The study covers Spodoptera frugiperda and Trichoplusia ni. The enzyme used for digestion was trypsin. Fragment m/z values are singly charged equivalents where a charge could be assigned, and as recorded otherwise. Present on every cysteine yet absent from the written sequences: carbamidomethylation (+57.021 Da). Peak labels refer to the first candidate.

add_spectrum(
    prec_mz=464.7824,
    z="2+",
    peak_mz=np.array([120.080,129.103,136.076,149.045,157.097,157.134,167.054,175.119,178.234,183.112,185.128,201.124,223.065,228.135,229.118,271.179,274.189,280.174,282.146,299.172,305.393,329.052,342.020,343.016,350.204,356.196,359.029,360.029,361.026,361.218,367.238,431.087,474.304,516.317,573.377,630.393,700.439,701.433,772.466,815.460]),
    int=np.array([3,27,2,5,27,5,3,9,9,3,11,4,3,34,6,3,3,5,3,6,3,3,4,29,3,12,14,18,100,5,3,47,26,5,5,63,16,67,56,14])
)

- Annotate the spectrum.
  701.433 (y7), 630.393 (y6), 772.466 (y8), 228.135 (b2), 129.103 (a1), 157.097 (b1), 474.304 (y4), 356.196 (b4), 175.119 (y1), 299.172 (b3), 361.218 (y3), 573.377 (y5), 201.124 (internal-IS), 183.112 (internal-IS-H2O), 274.189 (y2), 271.179 (a3)

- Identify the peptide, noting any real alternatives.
  (+43.01)-LAAGVISVR (very likely, 85%)

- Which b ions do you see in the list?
  b1, b2, b3 and b4.

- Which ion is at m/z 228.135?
  The signal at m/z 228.135 corresponds to b2, namely the first 2 residues (LA), charge 1+.

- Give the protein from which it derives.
  histidine--tRNA ligase (LOC113508450, A0A7E5X2A1, Trichoplusia ni), residues 488 to 496.

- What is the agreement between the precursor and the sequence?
  Theoretical m/z 464.7824; mass error +0.1 ppm.